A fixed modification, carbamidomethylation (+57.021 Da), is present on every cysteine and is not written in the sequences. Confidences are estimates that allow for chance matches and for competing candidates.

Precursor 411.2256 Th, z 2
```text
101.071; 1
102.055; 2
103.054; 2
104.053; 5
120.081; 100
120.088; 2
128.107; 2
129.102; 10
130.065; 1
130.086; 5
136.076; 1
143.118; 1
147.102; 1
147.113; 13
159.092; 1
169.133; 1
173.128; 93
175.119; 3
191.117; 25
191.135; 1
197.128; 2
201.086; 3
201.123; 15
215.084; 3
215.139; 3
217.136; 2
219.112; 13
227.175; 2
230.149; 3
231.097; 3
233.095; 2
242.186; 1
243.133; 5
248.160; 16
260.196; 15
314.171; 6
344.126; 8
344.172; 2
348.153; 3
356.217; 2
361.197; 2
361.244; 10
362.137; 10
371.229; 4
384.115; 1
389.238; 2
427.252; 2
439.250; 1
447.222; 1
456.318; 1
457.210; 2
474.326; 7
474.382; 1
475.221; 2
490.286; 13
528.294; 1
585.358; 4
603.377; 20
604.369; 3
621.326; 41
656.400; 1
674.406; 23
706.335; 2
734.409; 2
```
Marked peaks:
| m/z | ion |
|---|---|
| 147.113 | y1 +K |
| 260.196 | y2 +L |
| 389.238 | y3 +E |
| 490.286 | y4 +T |
| 621.326 | y5 +M |
| 734.409 | y6 +L |
| 201.123 | b2 +SL |
| 129.102 | y1-H2O |
| 130.086 | y1-NH3 |
| 242.186 | y2-H2O |
| 371.229 | y3-H2O |
| 173.128 | a2 |
| 344.126 | int. MTE-H2O |
| 362.137 | int. MTE |
| 475.221 | int. LMTE |
| 102.055 | Imm-E |
| 104.053 | Imm-M |
Likeliest peptide: SLMTELK
Estimated confidence: almost certain
Alternatives: none found
Molecular formula: C35H64N8O12S
Error: +0.3 ppm
Share of listed intensity explained: 45%
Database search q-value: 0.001
Likely co-fragmented peptide: FAEILTK [z=2] - b2 219.112, y2 248.160, b3 348.153, y3 361.244, y4 474.326, y6 674.406

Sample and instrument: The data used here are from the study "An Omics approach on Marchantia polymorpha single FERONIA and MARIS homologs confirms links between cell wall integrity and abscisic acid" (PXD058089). Origin (species): Marchantia polymorpha. Sample conditions: run type: fraction series; material: thallus with rhizoids; pooled conditions: Tak-1, Tak-2, Mpfer-1, Mpmri-1; extract: strong cation exchange fractionation; fraction: SCX fraction 7. Protein cleavage by trypsin. Fragmentation by HCD; spectra measured on Q Exactive Plus.